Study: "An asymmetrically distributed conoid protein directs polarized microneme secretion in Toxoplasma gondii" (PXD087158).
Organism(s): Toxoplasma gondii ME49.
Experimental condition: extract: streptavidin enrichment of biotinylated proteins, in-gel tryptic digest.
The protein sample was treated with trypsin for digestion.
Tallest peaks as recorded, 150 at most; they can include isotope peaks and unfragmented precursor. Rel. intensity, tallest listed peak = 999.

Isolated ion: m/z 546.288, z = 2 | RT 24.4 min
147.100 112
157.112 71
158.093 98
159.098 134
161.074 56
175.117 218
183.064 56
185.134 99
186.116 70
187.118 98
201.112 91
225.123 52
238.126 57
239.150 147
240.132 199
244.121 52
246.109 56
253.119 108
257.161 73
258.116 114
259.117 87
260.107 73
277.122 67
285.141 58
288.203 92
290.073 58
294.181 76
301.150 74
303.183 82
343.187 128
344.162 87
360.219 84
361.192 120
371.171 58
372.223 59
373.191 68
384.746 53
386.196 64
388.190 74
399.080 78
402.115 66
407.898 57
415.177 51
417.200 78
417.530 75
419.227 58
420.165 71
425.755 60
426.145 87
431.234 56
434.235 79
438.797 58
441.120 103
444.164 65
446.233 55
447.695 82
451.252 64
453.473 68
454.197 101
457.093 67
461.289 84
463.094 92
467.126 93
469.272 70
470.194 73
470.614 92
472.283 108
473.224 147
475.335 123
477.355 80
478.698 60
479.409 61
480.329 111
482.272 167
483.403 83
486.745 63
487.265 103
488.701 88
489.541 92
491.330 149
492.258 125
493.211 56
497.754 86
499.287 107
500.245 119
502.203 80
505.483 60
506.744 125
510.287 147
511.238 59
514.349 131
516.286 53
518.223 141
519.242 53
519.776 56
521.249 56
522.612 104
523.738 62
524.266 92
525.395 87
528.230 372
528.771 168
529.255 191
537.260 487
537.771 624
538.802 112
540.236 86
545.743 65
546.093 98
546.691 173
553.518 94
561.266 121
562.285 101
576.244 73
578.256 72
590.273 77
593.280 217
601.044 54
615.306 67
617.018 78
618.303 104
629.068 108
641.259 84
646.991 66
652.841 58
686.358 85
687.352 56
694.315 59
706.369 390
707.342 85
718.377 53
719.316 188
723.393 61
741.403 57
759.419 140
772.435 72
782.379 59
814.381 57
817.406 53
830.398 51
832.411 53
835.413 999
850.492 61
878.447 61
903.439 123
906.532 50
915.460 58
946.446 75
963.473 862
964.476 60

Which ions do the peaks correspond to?
y1 +R at 175.12; y2 +W at 361.19; y4 +TM at 593.28; y5 +I at 706.37; y6 +E at 835.41; y7 +Q at 963.47; b2 +KQ at 257.16; b3 +E at 386.20; b4 +I at 499.29; y1-NH3 at 158.09; y2-H2O at 343.19; y6-H2O at 817.41; y7-NH3 at 946.45; b2-H2O at 239.15; b2-NH3 at 240.13; prec-NH3++ at 537.77; y7 M+1 at 964.48

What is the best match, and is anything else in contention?
KQEITMWR
Confidence in the match: 0.99
Could also be: -

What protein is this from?
Vacuolar protein sorting-associated protein 26, putative (TGME49_263500, S8F892), residues 357 to 364.

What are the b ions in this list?
b2, b3 and b4.

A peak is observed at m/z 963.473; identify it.
Ion: y7. m/z: 963.473. Corresponds to the last 7 residues (QEITMWR), charge 1+.

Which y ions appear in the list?
y1, y2, y4, y5, y6 and y7.